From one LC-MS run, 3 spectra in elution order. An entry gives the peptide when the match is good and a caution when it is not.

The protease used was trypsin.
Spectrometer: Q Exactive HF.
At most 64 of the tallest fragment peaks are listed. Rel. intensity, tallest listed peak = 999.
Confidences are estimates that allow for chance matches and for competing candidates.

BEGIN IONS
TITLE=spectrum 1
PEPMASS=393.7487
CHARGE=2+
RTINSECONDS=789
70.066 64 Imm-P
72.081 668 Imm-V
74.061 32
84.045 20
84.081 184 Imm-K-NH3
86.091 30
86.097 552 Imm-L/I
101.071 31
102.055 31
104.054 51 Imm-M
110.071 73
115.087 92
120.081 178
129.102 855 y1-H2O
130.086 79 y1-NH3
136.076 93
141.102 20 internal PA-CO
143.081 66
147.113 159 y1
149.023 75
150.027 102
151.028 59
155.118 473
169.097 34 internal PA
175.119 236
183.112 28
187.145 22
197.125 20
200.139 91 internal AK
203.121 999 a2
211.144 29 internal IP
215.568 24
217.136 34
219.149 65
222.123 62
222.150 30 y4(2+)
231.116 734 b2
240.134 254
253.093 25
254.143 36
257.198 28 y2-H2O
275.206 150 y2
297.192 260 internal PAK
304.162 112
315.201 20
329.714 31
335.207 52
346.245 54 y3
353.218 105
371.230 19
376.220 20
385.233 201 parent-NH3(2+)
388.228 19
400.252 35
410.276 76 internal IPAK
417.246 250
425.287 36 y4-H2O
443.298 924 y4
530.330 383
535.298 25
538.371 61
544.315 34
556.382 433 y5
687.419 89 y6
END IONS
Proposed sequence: VMIPAKK
Chance of being right: 98%
Competing matches: nothing close

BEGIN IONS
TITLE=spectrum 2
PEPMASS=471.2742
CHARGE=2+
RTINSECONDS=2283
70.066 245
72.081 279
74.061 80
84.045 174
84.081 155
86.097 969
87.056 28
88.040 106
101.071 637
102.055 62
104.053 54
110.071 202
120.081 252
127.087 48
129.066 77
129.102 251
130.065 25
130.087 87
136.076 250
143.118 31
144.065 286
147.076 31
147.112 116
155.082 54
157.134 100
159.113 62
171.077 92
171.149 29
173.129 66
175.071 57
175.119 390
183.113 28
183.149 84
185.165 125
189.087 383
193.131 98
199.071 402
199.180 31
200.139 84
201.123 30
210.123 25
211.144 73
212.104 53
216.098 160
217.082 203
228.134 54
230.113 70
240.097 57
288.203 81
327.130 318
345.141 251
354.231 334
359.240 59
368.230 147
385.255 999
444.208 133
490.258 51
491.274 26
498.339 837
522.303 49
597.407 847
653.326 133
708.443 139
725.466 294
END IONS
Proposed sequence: not identified

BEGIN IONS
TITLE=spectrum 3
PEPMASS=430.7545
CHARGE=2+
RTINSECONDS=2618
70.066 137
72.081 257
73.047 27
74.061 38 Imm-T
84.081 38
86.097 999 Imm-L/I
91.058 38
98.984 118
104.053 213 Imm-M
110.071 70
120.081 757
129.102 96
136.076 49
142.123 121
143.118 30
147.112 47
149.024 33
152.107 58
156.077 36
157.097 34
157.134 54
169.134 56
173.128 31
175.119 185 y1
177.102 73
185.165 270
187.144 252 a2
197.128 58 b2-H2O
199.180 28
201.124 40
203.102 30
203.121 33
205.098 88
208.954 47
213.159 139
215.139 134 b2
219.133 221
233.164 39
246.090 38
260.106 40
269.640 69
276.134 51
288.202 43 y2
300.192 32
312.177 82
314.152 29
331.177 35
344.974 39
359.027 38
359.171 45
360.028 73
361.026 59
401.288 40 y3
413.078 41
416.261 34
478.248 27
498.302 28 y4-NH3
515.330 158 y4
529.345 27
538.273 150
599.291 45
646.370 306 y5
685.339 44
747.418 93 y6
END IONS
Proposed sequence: LTMNILR
Chance of being right: 90%
Competing matches: nothing close